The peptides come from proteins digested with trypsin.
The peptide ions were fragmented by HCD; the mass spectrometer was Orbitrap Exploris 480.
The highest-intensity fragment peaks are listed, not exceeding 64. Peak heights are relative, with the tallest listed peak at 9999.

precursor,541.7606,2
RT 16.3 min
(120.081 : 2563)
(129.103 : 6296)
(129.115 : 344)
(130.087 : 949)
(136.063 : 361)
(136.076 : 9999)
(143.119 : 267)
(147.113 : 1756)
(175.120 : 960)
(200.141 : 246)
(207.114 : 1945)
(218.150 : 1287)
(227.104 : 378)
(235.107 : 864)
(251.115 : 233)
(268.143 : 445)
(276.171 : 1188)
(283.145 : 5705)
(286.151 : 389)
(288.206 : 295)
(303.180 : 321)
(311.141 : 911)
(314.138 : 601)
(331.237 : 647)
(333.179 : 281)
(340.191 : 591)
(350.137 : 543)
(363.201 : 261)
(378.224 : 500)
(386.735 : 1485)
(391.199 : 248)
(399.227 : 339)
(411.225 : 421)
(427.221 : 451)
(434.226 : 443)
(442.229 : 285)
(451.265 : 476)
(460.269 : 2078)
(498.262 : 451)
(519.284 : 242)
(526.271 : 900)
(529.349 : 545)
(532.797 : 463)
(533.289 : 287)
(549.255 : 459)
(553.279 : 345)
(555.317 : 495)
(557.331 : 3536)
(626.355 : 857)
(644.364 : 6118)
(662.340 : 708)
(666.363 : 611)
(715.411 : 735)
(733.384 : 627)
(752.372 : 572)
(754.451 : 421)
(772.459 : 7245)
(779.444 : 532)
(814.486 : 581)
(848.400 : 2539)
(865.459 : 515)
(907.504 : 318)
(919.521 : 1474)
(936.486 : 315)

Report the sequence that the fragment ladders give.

At charge 2+, a precursor m/z of 541.7606 gives a neutral mass of 1081.507 Da.

For the y series, read from the C-terminus and start from water plus a proton (19.018):
y1 147.113: +128.095 = K
y? 333.179: +186.066 = a gap that fits W, or A + D, or E + G (order open)
y? 434.226: +101.047 = T
y? 549.255: +115.029 = D
y? 662.340: +113.085 = L/I
y? 733.384: +71.044 = A
y? 848.400: +115.016 = D
Remaining mass between the last y ion and MH+: 234.11 = a gap that fits A + Y, or F + S, or H + P (order open)

b series from the N-terminal end, starting value H+ (1.007):
b2 235.107: +234.100 = a gap that fits A + Y, or F + S, or H + P (order open)
b3 350.137: +115.030 = D

Partial sequence: [234.100 Da]DALDT[186.066 Da]K. Each L may be isoleucine.

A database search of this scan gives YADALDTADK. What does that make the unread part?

YA weighs 234.100, for the gap of 234.100.
AD weighs 186.064, for the gap of 186.066.
Total: 1081.493 Da calculated, 1081.507 Da from the precursor.

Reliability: high
Annotated peaks: 129.103 y1-H2O, 130.087 y1-NH3, 136.076 imm Y, 147.113 y1, 207.114 a2, 235.107 b2, 333.179 y3, 350.137 b3, 434.226 y4, 549.255 y5, 662.340 y6, 733.384 y7, 848.400 y8
Likely interfering peptide: YFKSPEIAK, 2+, precursor 541.80. Ions: 218.150 y2, 311.141 b2, 331.237 y3, 526.271 b4, 557.331 y5, 644.364 y6, 772.459 y7, 936.486 b8